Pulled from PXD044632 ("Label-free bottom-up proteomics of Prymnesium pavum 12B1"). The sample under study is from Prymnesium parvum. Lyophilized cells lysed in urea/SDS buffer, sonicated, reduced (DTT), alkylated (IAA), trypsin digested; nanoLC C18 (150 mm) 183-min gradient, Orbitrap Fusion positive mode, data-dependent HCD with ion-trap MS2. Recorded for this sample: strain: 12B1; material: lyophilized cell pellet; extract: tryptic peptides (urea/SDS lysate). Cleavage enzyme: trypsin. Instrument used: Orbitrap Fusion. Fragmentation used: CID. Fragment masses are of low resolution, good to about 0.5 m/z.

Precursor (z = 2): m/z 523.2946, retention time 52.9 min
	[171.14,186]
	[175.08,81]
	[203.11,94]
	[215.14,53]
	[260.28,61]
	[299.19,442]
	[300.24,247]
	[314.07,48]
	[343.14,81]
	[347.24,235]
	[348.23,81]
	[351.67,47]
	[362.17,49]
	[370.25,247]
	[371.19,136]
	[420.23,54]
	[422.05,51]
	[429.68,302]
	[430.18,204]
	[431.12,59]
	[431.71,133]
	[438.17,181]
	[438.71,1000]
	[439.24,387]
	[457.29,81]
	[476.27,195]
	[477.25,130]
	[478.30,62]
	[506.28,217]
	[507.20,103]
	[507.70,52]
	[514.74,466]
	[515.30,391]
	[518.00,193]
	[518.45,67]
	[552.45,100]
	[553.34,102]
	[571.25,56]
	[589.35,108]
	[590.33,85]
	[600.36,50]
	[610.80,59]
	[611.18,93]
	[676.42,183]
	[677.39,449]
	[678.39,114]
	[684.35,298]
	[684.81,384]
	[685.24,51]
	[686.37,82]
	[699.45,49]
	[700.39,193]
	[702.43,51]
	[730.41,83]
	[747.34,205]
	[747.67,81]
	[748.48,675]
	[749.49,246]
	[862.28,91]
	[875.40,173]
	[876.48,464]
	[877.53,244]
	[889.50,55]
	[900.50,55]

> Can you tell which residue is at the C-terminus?
Residue: lysine (K).

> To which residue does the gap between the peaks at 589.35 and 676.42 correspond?
The difference is 87.07, which corresponds to serine (S), residue mass 87.03.

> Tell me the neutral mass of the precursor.
Take the m/z, subtract 1.00728, multiply what remains by 2, and you get 1044.575 Da.

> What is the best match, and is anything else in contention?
{"AVQASIESLK": "confident, 99%"}

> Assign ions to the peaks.
171.14	b2
260.28	y2
299.19	b3
347.24	y3
370.25	b4
438.71	y8(2+)
439.24	b5-18
457.29	b5
476.27	y4
514.74	p-18(2+)
553.34	b6-17
589.35	y5
676.42	y6
699.45	b7
730.41	y7-17
747.34	y7
875.40	y8

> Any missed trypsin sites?
Zero.

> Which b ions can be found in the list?
b2, b3, b4, b5 and b7.